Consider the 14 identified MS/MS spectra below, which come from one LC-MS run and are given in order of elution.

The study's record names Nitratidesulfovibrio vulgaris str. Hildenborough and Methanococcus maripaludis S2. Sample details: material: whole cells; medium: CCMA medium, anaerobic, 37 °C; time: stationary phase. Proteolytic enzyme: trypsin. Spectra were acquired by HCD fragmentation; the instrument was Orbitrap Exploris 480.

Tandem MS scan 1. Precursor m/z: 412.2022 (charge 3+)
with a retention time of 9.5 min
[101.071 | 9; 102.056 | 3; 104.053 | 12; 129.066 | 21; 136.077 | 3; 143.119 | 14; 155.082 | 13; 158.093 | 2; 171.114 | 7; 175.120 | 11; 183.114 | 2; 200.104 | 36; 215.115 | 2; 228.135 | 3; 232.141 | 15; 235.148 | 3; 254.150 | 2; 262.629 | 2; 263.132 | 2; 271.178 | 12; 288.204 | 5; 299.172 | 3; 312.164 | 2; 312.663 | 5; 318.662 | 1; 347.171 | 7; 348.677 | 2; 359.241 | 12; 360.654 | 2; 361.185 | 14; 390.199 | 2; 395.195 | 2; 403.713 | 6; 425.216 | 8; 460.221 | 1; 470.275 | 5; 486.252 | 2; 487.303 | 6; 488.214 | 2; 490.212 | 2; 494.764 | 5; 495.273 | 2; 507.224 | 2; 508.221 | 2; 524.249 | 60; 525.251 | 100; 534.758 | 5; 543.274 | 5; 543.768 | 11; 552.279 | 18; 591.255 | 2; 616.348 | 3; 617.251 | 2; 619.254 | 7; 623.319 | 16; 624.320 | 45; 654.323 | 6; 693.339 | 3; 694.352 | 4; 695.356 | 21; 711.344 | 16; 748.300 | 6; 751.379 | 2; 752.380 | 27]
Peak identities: 175.120 (y1); 288.204 (y2); 359.241 (y3); 487.303 (y4); 616.348 (y5); 494.764 (y8++); 552.279 (y9++); 490.212 (b4); 619.254 (b5); 748.300 (b6); 158.093 (y1-NH3); 271.178 (y2-NH3); 470.275 (y4-NH3); 486.252 (y8-NH3++); 543.274 (y9-H2O++); 543.768 (y9-NH3++); 591.255 (a5); 101.071 (imm. Q); 102.056 (imm. E); 104.053 (imm. M)
Peptide call: MDRSEEQAIR
Match confidence: almost certain
Next best: nothing close
Modified residues: none | Calculated mass: 1233.5772 Da | Matched intensity: 22%
Likely interfering peptide: AGAVYEGR (2+), giving 129.066 (b2); 200.104 (b3); 232.141 (y2); 299.172 (b4); 361.185 (y3); 524.249 (y4); 623.319 (y5); 694.352 (y6); 751.379 (y7)

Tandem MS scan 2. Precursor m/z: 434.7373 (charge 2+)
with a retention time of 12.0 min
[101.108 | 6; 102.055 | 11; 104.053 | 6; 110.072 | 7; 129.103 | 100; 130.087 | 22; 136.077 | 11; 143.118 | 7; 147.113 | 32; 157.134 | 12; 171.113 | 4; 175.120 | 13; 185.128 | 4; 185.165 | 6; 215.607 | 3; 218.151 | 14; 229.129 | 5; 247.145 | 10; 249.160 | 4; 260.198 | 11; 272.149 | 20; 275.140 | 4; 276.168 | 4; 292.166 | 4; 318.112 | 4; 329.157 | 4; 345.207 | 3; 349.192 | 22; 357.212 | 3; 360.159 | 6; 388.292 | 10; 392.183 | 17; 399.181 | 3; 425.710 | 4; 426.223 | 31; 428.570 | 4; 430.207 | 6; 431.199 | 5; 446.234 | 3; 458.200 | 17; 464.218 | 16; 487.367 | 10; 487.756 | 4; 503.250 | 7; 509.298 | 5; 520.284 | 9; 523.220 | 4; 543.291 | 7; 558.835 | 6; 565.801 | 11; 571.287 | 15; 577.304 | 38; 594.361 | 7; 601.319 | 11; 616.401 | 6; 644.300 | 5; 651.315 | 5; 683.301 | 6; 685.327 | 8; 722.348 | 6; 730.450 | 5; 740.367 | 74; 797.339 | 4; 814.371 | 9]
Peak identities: 147.113 (y1); 218.151 (y2); 349.192 (y3); 464.218 (y4); 577.304 (y5); 740.367 (y6); 292.166 (b2); 651.315 (b5); 129.103 (y1-H2O); 130.087 (y1-NH3); 275.140 (b2-NH3); 503.250 (b4-NH3); 101.108 (a1); 426.223 (parent-NH3++); 318.112 (int DMA); 360.159 (int LDM); 392.183 (int YLD); 431.199 (int LDMA); 523.220 (int YLDM); 104.053 (imm. M); 136.077 (imm. Y)
Peptide call: KYLDMAK
Match confidence: almost certain
Next best: nothing close
Modified residues: none | Calculated mass: 867.4524 Da | Matched intensity: 58%
Likely interfering peptide: GDRELNEVKLK (3+), giving 260.198 (y2); 329.157 (b3); 388.292 (y3); 458.200 (b4); 571.287 (b5); 616.401 (y5); 685.327 (b6); 730.450 (y6); 814.371 (b7)

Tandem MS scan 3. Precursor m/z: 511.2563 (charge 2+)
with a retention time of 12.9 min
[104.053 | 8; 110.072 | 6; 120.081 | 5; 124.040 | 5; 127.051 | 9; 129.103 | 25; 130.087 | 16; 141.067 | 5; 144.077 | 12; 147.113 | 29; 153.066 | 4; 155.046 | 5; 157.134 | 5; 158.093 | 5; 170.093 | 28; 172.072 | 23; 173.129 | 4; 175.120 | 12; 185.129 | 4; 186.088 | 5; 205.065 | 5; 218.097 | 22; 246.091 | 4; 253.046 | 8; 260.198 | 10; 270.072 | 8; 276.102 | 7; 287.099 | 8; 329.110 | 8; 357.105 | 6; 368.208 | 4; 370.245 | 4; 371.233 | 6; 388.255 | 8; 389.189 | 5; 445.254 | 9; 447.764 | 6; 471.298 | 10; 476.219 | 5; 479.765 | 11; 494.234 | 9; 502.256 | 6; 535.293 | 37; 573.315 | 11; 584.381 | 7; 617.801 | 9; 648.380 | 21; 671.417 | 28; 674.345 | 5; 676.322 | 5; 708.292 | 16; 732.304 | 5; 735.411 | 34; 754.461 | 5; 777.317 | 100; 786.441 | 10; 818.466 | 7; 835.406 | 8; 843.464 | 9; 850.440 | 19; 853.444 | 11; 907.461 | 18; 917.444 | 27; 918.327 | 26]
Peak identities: 147.113 (y1); 260.198 (y2); 388.255 (y3); 535.293 (y4); 648.380 (y5); 735.411 (y6); 368.208 (y6++); 850.440 (y7); 907.461 (y8); 172.072 (b2); 287.099 (b3); 129.103 (y1-H2O); 130.087 (y1-NH3); 370.245 (y3-H2O); 371.233 (y3-NH3); 471.298 (y4-CH4SO); 584.381 (y5-CH4SO); 786.441 (y7-CH4SO); 843.464 (y8-CH4SO); 155.046 (b2-NH3); 270.072 (b3-NH3); 357.105 (b4-NH3); 144.077 (a2); 389.189 (int LM[Oxidation]Q); 476.219 (int SLM[Oxidation]Q); 104.053 (imm. M)
Peptide call: NGDSLM[Oxidation]QIK
Match confidence: almost certain
Next best: nothing close
Modified residues: oxidation on M6 | Calculated mass: 1020.4910 Da | Matched intensity: 43%

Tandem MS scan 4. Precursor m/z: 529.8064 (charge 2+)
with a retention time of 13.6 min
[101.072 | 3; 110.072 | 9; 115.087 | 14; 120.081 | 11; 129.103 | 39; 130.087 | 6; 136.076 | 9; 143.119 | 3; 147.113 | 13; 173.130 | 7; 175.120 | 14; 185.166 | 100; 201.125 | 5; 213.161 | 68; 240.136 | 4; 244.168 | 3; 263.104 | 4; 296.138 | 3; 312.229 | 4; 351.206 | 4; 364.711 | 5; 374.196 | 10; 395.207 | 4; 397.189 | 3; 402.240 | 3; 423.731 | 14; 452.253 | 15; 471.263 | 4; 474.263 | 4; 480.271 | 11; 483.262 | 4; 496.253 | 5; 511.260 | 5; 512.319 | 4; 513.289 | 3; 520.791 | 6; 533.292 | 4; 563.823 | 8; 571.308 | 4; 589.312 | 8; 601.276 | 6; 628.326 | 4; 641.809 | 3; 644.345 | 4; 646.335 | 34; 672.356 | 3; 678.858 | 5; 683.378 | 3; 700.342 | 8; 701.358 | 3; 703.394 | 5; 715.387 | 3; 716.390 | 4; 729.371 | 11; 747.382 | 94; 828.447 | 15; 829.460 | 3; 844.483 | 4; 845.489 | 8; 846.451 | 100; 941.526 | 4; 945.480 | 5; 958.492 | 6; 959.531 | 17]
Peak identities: 147.113 (y1); 351.206 (y3); 452.253 (y4); 589.312 (y5); 646.335 (y6); 747.382 (y7); 374.196 (y7++); 846.451 (y8); 423.731 (y8++); 959.531 (y9); 480.271 (y9++); 213.161 (b2); 312.229 (b3); 129.103 (y1-H2O); 130.087 (y1-NH3); 628.326 (y6-H2O); 729.371 (y7-H2O); 828.447 (y8-H2O); 941.526 (y9-H2O); 471.263 (y9-H2O++); 185.166 (a2); 173.130 (int VT-CO); 201.125 (int VT); 296.138 (int TGH); 395.207 (int VTGH); 110.072 (imm. H); 120.081 (imm. F)
Peptide call: VLVTGHTGFK
Match confidence: almost certain
Next best: nothing close
Modified residues: none | Calculated mass: 1057.5920 Da | Matched intensity: 77%

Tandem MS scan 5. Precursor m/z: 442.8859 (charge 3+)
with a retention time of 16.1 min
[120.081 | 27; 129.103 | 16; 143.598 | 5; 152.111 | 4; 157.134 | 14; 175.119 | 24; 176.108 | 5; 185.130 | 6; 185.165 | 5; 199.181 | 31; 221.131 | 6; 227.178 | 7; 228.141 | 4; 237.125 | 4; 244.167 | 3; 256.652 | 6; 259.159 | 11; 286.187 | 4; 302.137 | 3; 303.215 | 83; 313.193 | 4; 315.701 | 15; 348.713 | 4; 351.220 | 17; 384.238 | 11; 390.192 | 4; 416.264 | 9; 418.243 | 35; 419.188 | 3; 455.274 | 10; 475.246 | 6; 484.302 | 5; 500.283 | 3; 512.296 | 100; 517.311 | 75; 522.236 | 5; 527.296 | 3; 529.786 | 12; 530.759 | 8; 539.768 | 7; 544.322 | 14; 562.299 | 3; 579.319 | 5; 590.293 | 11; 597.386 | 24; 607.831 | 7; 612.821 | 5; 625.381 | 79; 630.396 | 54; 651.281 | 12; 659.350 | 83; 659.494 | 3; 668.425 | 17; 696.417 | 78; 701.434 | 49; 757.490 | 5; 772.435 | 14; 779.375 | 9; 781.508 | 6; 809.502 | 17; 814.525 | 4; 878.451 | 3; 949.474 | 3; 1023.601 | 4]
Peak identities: 175.119 (y1); 522.236 (y4); 651.281 (y5); 779.375 (y6); 390.192 (y6++); 878.451 (y7); 949.474 (y8); 475.246 (y8++); 539.768 (y9++); 590.293 (y10++); 530.759 (y9-H2O++); 659.350 (b6-NH3); 221.131 (a2); 120.081 (imm. F)
Peptide call: FTEAVKEMTDR
Match confidence: almost certain
Next best: nothing close
Modified residues: none | Calculated mass: 1325.6286 Da | Matched intensity: 19%
Likely interfering peptide: RLNAGLAIVDKR (3+), giving 303.215 (y2); 384.238 (b3); 418.243 (y3); 455.274 (b4); 512.296 (b5); 517.311 (y4); 625.381 (b6); 630.396 (y5); 696.417 (b7); 701.434 (y6); 809.502 (b8); 814.525 (y7); 1023.601 (b10)

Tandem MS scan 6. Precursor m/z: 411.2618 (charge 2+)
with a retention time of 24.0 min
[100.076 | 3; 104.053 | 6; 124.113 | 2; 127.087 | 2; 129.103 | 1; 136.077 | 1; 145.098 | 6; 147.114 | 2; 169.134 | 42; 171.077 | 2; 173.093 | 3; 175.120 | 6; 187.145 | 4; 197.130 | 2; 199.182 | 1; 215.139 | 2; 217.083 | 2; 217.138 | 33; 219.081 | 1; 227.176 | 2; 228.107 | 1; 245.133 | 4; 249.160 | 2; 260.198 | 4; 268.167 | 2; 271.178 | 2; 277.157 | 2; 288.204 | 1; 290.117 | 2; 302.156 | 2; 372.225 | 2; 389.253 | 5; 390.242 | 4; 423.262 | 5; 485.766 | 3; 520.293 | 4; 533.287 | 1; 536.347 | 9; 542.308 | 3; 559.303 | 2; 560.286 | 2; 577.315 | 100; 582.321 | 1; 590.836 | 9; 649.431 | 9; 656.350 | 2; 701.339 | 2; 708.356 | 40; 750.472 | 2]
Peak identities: 147.114 (y1); 260.198 (y2); 423.262 (y3); 536.347 (y4); 649.431 (y5); 750.472 (y6); 173.093 (b2); 129.103 (y1-H2O); 268.167 (b3-H2O); 145.098 (a2); 136.077 (imm. Y)
Peptide call: ATILYIK
Match confidence: highly likely
Next best: nothing close
Modified residues: none | Calculated mass: 820.5058 Da | Matched intensity: 13%

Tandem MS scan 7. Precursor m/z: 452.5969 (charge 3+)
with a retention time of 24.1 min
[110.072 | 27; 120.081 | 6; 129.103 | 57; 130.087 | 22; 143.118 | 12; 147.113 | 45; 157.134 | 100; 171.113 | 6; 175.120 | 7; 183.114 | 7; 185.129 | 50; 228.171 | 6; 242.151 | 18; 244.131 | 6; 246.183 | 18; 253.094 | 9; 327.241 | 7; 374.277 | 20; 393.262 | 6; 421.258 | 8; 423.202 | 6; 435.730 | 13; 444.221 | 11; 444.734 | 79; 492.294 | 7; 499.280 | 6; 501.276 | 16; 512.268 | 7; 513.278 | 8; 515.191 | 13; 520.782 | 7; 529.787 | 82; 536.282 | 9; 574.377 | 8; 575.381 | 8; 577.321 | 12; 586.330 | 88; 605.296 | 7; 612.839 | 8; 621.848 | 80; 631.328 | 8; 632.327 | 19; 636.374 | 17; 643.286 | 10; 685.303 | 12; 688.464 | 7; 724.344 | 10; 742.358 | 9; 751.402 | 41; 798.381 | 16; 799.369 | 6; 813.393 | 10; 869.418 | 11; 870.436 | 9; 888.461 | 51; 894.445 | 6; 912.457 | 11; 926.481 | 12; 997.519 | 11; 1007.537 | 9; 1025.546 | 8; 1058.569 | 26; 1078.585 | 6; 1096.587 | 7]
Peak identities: 147.113 (y1); 246.183 (y2); 374.277 (y3); 636.374 (y5); 751.402 (y6); 888.461 (y7); 444.734 (y7++); 501.276 (y8++); 1058.569 (y9); 529.787 (y9++); 586.330 (y10++); 621.848 (y11++); 185.129 (b2); 129.103 (y1-H2O); 130.087 (y1-NH3); 228.171 (y2-H2O); 435.730 (y7-H2O++); 520.782 (y9-H2O++); 577.321 (y10-H2O++); 612.839 (y11-H2O++); 157.134 (a2); 143.118 (int IG-CO); 171.113 (int IG); 242.151 (int AIG); 244.131 (int DK); 253.094 (int HD); 421.258 (int IGIH); 423.202 (int GIHD); 515.191 (int HDFD); 110.072 (imm. H); 120.081 (imm. F)
Peptide call: LAIGIHDFDKVK
Match confidence: almost certain
Next best: nothing close
Modified residues: none | Calculated mass: 1354.7609 Da | Matched intensity: 76%

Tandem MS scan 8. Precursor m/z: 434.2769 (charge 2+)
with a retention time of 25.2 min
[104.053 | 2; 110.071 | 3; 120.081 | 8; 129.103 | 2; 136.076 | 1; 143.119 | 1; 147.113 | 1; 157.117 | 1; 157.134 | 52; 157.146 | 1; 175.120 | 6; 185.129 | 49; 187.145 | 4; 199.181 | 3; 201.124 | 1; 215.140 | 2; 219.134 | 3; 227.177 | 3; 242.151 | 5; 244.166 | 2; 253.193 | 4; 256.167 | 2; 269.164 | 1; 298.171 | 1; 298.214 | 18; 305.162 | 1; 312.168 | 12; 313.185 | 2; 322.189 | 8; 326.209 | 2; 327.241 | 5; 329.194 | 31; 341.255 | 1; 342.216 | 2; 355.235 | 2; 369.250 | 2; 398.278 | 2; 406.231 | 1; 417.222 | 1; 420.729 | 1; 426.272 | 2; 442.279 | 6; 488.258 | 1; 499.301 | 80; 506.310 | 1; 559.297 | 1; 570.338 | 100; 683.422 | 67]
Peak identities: 175.120 (y1); 329.194 (y3); 442.279 (y4); 499.301 (y5); 570.338 (y6); 683.422 (y7); 342.216 (y7++); 185.129 (b2); 298.214 (b3); 369.250 (b4); 426.272 (b5); 312.168 (y3-NH3); 157.134 (a2); 341.255 (a4); 398.278 (a5); 199.181 (int LL-CO); 227.177 (int LL); 242.151 (int LAG); 355.235 (int LLAG)
Peptide call: ALLAGIPGR
Match confidence: almost certain
Next best: nothing close
Modified residues: none | Calculated mass: 866.5338 Da | Matched intensity: 87%

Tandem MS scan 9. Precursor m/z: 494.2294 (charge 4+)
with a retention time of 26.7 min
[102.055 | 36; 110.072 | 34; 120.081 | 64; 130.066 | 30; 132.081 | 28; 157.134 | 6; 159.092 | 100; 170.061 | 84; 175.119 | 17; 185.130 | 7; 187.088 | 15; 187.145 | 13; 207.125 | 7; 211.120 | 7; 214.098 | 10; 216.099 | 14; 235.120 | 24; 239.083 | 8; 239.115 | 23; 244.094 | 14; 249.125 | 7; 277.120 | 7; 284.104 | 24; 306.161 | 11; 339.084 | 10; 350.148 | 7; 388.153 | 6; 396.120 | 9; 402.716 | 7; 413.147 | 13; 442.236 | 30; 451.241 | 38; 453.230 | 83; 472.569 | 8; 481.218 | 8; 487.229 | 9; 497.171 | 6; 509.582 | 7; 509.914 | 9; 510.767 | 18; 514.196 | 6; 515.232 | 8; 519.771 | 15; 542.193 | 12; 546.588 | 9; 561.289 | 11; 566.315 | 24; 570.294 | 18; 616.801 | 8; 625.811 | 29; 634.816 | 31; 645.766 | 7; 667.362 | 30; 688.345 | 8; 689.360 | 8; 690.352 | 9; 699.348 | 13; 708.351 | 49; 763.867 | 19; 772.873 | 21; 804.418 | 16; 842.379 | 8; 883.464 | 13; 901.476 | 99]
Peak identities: 175.119 (y1); 306.161 (y2); 453.230 (y3); 566.315 (y4); 667.362 (y5); 804.418 (y6); 402.716 (y6++); 901.476 (y7); 451.241 (y7++); 519.771 (y8++); 570.294 (y9++); 634.816 (y10++); 708.351 (y11++); 472.569 (y11+++); 772.873 (y12++); 883.464 (y7-H2O); 442.236 (y7-H2O++); 510.767 (y8-H2O++); 561.289 (y9-H2O++); 625.811 (y10-H2O++); 699.348 (y11-H2O++); 763.867 (y12-H2O++); 284.104 (b2-NH3); 413.147 (b3-NH3); 542.193 (b4-NH3); 645.766 (b10-NH3++); 207.125 (int HP-CO); 211.120 (int TH-CO); 216.099 (int NE-CO); 235.120 (int HP); 239.115 (int TH); 244.094 (int NE); 249.125 (int EF-CO); 277.120 (int EF); 102.055 (imm. E); 110.072 (imm. H); 120.081 (imm. F); 159.092 (imm. W)
Peptide call: WNEEFETHPHTIFMR
Match confidence: highly likely
Next best: nothing close
Modified residues: none | Calculated mass: 1972.8890 Da | Matched intensity: 75%

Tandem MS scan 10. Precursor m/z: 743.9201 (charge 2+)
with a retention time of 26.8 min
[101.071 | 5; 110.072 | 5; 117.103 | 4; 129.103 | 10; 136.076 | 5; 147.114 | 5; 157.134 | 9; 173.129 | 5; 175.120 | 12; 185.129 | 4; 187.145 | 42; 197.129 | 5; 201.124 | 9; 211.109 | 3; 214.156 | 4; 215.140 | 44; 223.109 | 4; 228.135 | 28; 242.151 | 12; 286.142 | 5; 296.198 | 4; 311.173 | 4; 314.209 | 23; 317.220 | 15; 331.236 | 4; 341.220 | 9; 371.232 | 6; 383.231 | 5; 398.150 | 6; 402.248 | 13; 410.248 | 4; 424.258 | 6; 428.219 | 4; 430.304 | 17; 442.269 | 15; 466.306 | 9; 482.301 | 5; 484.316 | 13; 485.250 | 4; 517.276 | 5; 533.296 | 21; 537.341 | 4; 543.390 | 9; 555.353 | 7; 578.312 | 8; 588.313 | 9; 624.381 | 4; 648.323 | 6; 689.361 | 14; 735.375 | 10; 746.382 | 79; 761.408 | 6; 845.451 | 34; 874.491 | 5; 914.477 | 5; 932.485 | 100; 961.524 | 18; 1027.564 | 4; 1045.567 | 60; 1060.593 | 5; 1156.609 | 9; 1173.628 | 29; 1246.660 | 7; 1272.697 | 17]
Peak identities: 175.120 (y1); 402.248 (y3); 517.276 (y4); 588.313 (y5); 689.361 (y6); 746.382 (y7); 845.451 (y8); 932.485 (y9); 1045.567 (y10); 1173.628 (y11); 1272.697 (y12); 215.140 (b2); 314.209 (b3); 442.269 (b4); 555.353 (b5); 914.477 (y9-H2O); 1027.564 (y10-H2O); 1156.609 (y11-NH3); 578.312 (y11-H2O++); 197.129 (b2-H2O); 296.198 (b3-H2O); 424.258 (b4-H2O); 537.341 (b5-H2O); 624.381 (b6-H2O); 187.145 (a2); 173.129 (int LS-CO); 201.124 (int LS); 228.135 (int VQ); 341.220 (int IVQ); 101.071 (imm. Q)
Peptide call: TIVQLSVGTADQVR
Match confidence: almost certain
Next best: nothing close
Modified residues: none | Calculated mass: 1485.8151 Da | Matched intensity: 71%
Likely interfering peptide: AAVADVSLIDPSTTK (2+), giving 147.114 (y1); 242.151 (b3); 428.219 (b5); 533.296 (y5); 648.323 (y6); 761.408 (y7); 874.491 (y8); 961.524 (y9); 1060.593 (y10); 1246.660 (y12)

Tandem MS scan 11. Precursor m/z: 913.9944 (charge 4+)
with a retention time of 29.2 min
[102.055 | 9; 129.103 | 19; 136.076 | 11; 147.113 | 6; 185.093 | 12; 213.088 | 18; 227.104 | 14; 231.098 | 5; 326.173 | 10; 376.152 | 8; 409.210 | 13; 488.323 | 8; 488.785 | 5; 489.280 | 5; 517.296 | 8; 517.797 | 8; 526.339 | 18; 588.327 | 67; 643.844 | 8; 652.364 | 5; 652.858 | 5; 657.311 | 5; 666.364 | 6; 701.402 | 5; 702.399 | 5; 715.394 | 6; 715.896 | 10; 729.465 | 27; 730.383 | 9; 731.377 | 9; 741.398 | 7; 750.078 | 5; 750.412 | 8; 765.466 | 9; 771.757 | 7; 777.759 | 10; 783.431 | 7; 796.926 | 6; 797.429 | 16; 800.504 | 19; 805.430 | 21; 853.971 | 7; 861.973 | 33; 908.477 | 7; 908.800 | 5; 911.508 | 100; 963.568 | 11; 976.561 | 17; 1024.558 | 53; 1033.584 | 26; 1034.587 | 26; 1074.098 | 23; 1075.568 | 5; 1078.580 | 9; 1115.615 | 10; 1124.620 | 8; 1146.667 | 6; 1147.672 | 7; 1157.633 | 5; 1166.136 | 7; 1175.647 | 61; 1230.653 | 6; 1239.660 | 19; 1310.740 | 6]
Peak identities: 147.113 (y1); 488.323 (y5); 729.465 (y8); 800.504 (y9); 963.568 (y10); 1175.647 (y12); 588.327 (y12++); 741.398 (b14++); 805.430 (b15++); 861.973 (b16++); 911.508 (b17++); 1024.558 (b19++); 1074.098 (b20++); 1124.620 (b21++); 750.078 (b21+++); 1239.660 (b23++); 129.103 (y1-H2O); 1157.633 (y12-H2O); 643.844 (y13-H2O++); 1115.615 (b21-H2O++); 1166.136 (b22-H2O++); 1230.653 (b23-H2O++); 185.093 (int PD-CO); 213.088 (int PD); 227.104 (int PE); 231.098 (int TE); 326.173 (int VPE); 376.152 (int PDY); 657.311 (int PEVTTE); 102.055 (imm. E); 136.076 (imm. Y); 750.412 (b21+++ M+1)
Peptide call: AVFVVDRNGTITHAQIVPEVTTEPDYAGAIAAAKK
Match confidence: highly likely
Next best: nothing close
Modified residues: none | Calculated mass: 3651.9261 Da | Matched intensity: 68%
Likely interfering peptide: KMVEEIKPDFIVYIGPNPAAPGPKK (3+), giving 526.339 (y5); 730.383 (b6); 765.466 (y8); 976.561 (y10); 1033.584 (y11); 1146.667 (y12)

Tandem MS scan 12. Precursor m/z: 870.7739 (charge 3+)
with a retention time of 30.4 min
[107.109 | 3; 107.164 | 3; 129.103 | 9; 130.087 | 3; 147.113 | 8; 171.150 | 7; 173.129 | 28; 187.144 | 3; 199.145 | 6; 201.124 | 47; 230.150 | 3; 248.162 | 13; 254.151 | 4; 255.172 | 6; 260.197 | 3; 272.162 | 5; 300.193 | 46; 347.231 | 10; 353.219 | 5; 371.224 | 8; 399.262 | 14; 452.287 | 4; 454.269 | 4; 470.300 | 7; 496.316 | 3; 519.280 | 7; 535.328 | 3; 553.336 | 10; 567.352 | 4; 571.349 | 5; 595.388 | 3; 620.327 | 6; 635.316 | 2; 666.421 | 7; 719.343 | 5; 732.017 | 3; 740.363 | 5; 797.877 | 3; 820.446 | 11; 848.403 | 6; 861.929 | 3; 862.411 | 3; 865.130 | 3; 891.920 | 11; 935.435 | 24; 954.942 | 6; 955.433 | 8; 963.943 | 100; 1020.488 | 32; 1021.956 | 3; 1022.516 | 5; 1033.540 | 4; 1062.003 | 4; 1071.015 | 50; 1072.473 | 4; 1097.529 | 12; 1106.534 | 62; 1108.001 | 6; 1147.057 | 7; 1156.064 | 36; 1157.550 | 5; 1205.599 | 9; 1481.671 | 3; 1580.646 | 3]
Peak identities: 147.113 (y1); 248.162 (y2); 347.231 (y3); 519.280 (y5); 620.327 (y6); 820.446 (y8); 740.363 (y13++); 797.877 (y14++); 848.403 (y15++); 891.920 (y16++); 935.435 (y17++); 963.943 (y18++); 1020.488 (y19++); 1071.015 (y20++); 1106.534 (y21++); 1156.064 (y22++); 1205.599 (y23++); 201.124 (b2); 300.193 (b3); 399.262 (b4); 470.300 (b5); 571.349 (b6); 129.103 (y1-H2O); 130.087 (y1-NH3); 230.150 (y2-H2O); 954.942 (y18-H2O++); 955.433 (y18-NH3++); 1062.003 (y20-H2O++); 1097.529 (y21-H2O++); 1147.057 (y22-H2O++); 452.287 (b5-H2O); 553.336 (b6-H2O); 666.421 (b7-H2O); 173.129 (a2); 171.150 (int VV-CO); 199.145 (int VV); 254.151 (int VAT-H2O); 272.162 (int VAT)
Peptide call: SLVVATLGSSTDEQRMDSLTGDVTK
Match confidence: almost certain
Next best: nothing close
Modified residues: none | Calculated mass: 2609.2854 Da | Matched intensity: 87%

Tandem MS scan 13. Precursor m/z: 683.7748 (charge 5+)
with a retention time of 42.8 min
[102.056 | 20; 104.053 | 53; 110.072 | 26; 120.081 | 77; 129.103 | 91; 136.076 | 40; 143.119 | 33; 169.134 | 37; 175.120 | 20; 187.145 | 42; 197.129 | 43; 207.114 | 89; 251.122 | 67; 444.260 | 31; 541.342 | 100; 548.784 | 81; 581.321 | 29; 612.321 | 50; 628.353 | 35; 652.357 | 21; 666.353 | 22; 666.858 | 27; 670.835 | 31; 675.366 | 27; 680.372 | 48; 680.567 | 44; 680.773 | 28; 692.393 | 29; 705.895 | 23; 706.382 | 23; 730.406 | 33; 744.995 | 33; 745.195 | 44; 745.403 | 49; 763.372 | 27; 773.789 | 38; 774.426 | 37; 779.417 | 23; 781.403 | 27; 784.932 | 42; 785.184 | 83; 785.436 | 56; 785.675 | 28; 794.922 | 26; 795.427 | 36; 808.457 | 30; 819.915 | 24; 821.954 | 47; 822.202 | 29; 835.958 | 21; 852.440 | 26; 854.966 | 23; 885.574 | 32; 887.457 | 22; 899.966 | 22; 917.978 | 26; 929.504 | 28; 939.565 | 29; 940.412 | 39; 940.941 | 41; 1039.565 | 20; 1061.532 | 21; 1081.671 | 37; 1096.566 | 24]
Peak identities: 175.120 (y1); 444.260 (y4); 581.321 (y5); 652.357 (y6); 781.403 (y7); 852.440 (y8); 1096.566 (y10); 548.784 (y10++); 692.393 (b19+++); 706.382 (b6-H2O); 251.122 (a2); 680.372 (parent-NH3^5); 102.056 (imm. E); 104.053 (imm. M); 110.072 (imm. H); 120.081 (imm. F); 680.567 (parent-NH3^5 M+1); 680.773 (parent-NH3^5 M+2)
Peptide call: MFGFLKVLARNVLKGPSTDPFPFAEAHTPAR
Match confidence: highly likely
Next best: nothing close
Modified residues: none | Calculated mass: 3413.8071 Da | Matched intensity: 28%

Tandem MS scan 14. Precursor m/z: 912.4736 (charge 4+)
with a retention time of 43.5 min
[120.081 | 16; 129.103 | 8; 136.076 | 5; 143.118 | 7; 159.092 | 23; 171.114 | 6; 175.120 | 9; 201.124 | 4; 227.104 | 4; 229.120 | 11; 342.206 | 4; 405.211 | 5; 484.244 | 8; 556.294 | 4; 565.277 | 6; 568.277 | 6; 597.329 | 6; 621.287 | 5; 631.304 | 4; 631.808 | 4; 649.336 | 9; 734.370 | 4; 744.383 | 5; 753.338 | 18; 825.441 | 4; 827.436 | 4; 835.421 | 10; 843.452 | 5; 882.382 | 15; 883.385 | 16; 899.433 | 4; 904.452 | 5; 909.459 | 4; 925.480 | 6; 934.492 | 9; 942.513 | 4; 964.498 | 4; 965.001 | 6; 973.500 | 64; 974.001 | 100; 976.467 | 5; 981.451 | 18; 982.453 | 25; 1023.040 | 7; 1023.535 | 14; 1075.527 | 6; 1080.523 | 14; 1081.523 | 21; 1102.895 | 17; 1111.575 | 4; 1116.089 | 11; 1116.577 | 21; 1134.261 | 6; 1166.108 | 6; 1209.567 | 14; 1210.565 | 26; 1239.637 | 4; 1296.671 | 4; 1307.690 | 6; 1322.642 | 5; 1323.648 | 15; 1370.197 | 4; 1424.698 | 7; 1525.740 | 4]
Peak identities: 175.120 (y1); 405.211 (y3); 621.287 (y5); 734.370 (y6); 835.421 (y7); 934.492 (y8); 973.500 (y19++); 649.336 (y19+++); 1023.040 (y20++); 1116.089 (y21++); 744.383 (y21+++); 229.120 (b2); 342.206 (b3); 964.498 (y19-H2O++); 201.124 (a2); 568.277 (int PEGANV); 120.081 (imm. F); 159.092 (imm. W); 965.001 (y19-H2O++ M+1); 974.001 (y19++ M+1); 1023.535 (y20++ M+1)
Peptide call: LDLPEGANVFNFVWVPGGSKGDGDKIVTLTDTER
Match confidence: highly likely
Next best: nothing close
Modified residues: none | Calculated mass: 3645.8315 Da | Matched intensity: 46%
Likely interfering peptide: GLETTLEVVEGMQFDR (2+), giving 171.114 (b2); 565.277 (y4); 753.338 (y6); 843.452 (b8); 882.382 (y7); 981.451 (y8); 1080.523 (y9); 1209.567 (y10); 1322.642 (y11)